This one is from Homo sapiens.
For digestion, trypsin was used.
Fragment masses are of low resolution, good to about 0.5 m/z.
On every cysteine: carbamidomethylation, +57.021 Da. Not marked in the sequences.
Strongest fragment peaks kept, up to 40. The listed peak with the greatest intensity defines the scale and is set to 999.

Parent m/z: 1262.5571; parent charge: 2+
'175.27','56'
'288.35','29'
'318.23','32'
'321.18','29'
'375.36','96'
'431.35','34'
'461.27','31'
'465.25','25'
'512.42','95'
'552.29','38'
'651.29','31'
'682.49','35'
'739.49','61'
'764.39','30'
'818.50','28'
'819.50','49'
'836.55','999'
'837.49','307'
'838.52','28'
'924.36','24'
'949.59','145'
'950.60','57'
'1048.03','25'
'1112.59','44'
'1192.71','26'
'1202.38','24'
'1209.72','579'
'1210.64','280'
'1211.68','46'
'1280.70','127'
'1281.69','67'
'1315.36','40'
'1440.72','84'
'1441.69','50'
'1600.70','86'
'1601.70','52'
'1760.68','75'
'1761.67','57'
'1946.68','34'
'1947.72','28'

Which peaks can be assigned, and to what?
- 175.27: y(1)+
- 375.36: y(3)+
- 431.35: b(4)+
- 512.42: y(4)+
- 682.49: y(6)+
- 739.49: y(7)+
- 764.39: b(7)+
- 818.50: y(8)-H2O+
- 819.50: y(8)-NH3+
- 836.55: y(8)+
- 837.49: y(8)+ iso1
- 924.36: b(8)+
- 949.59: y(9)+
- 950.60: y(9)+ iso1
- 1112.59: y(10)+
- 1192.71: y(11)-NH3+
- 1209.72: y(11)+
- 1210.64: y(11)+ iso1
- 1280.70: y(12)+
- 1281.69: y(12)+ iso1
- 1315.36: b(11)+
- 1440.72: y(13)+
- 1441.69: y(13)+ iso1
- 1600.70: y(14)+
- 1601.70: y(14)+ iso1
- 1760.68: y(15)+
- 1761.67: y(15)+ iso1

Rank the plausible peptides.
ISDDFGECCCAPYLPGGLHSIR, 0.99